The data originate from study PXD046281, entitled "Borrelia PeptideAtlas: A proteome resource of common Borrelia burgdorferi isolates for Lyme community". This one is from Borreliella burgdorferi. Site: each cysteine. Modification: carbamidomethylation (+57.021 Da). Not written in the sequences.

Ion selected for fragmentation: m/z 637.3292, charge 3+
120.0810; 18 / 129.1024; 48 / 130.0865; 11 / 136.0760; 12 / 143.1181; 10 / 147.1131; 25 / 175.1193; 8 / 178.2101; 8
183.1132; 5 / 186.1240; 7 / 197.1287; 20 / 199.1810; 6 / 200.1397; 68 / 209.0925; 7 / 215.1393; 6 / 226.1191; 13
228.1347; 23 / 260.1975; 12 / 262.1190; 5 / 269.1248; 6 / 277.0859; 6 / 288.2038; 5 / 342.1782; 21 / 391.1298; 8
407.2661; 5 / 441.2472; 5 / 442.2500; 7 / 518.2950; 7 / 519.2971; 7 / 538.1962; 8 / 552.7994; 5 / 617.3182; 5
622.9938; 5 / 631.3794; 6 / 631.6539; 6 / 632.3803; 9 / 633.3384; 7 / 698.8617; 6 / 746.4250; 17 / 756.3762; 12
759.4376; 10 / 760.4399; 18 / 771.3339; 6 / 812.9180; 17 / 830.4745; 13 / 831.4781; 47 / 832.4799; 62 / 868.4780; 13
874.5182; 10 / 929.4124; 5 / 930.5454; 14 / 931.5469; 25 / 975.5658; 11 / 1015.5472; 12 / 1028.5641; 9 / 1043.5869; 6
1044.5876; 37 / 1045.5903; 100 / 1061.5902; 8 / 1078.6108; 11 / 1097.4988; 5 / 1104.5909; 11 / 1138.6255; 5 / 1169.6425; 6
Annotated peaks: 129.10 = y1-H2O; 147.11 = y1; 746.43 = y6; 812.92 = y13 2+; 756.38 = y12 2+; 136.08 = imm. Y; 260.20 = y2; 130.09 = y1-NH3; 975.57 = y8; 874.52 = y7; 519.30 = y4; 633.34 = y5; 698.86 = y11 2+; 1138.63 = y9
Peptide: [+42.0106]-NKLDEEYTKLNQMLK at M+1
Probability: 85%
Also possible: something unlisted 15%
Mods: acetylation on the N-terminus | Share of listed intensity explained: 22% | Observed mass: 1908.966 Da (M+1 peak)